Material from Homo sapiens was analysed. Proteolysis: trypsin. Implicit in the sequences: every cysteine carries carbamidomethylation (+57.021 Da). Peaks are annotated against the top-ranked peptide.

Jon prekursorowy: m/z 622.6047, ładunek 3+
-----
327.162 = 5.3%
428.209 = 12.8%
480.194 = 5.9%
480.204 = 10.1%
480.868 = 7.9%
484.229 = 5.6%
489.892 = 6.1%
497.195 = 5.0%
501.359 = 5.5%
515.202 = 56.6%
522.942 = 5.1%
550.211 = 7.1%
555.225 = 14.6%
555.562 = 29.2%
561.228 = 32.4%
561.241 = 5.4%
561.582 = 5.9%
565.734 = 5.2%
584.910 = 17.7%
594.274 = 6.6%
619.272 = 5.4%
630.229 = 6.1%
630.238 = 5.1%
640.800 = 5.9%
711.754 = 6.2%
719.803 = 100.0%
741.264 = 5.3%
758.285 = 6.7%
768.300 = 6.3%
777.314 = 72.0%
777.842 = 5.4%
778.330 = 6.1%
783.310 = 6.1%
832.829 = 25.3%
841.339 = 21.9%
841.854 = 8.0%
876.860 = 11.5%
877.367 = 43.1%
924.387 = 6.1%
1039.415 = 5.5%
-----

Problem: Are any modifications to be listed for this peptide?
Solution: Yes. On the peptide: phosphorylation on Y6 and phosphorylation on Y13.

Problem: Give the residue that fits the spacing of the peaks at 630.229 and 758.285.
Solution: They sit 128.056 apart, and that matches glutamine (Q) (residue mass 128.059).

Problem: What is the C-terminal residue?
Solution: That is arginine (R).

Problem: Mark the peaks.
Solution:
- 515.202: y3 +PY(ph)R
- 630.229: y4 +D
- 758.285: y5 +Q
- 719.803: y10++
- 777.314: y11++ +D
- 841.339: y12++ +Q
- 561.228: y12+++
- 876.860: y13++ +A
- 584.910: y13+++
- 428.209: b4
- 768.300: b6 +PY(ph)
- 924.387: b7 +R
- 497.195: y3-H2O
- 741.264: y5-NH3
- 832.829: y12-NH3++

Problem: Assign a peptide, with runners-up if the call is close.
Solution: LAQDPY(ph)RLAQDPY(ph)R (prob. 0.99)